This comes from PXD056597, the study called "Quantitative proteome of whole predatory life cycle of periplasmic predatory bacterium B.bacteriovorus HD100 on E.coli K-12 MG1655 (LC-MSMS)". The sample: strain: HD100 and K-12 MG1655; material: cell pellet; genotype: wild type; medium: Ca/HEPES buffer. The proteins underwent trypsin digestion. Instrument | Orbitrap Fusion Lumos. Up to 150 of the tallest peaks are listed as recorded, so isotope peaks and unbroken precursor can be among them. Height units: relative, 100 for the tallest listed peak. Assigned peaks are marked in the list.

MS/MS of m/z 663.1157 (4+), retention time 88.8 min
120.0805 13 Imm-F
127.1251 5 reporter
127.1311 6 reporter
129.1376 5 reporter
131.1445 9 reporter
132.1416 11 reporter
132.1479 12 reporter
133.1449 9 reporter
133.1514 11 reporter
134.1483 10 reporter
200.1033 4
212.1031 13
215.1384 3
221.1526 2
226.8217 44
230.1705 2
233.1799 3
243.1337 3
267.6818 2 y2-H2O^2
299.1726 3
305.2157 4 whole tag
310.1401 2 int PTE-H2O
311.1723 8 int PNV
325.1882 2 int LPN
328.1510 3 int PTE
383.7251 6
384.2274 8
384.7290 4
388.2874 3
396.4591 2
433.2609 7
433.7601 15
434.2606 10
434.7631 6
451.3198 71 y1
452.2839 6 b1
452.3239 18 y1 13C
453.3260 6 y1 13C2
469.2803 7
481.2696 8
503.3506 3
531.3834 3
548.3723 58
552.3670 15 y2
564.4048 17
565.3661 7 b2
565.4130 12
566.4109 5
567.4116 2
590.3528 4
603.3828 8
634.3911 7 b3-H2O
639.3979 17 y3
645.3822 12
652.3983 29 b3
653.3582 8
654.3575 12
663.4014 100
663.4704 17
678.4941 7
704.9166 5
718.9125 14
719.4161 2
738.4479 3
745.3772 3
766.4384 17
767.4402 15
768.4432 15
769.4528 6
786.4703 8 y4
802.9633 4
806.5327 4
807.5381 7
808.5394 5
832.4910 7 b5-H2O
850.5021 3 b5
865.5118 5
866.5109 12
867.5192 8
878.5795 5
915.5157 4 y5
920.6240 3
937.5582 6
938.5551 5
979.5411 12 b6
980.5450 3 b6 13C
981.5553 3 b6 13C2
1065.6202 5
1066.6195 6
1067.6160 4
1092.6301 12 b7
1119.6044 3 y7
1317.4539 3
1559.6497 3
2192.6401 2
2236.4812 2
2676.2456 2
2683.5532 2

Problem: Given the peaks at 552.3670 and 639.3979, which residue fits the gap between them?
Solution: The difference is 87.0309, which corresponds to serine (S), residue mass 87.0320.

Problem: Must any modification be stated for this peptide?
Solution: Yes, it has a TMTpro tag on the N-terminus and a TMTpro tag on K18.

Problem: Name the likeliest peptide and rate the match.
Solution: [+304.2071]-FLSPTELPNVQGFEFSTK[+304.2071] 99%
Further peaks fit a co-eluting peptide: [+304.2071]-YQGLVAQIELLK[+304.2071] (3+, m/z 661.74): y2 564.4048, b3 653.3582, b4 766.4384, y4 806.5327, b5 865.5118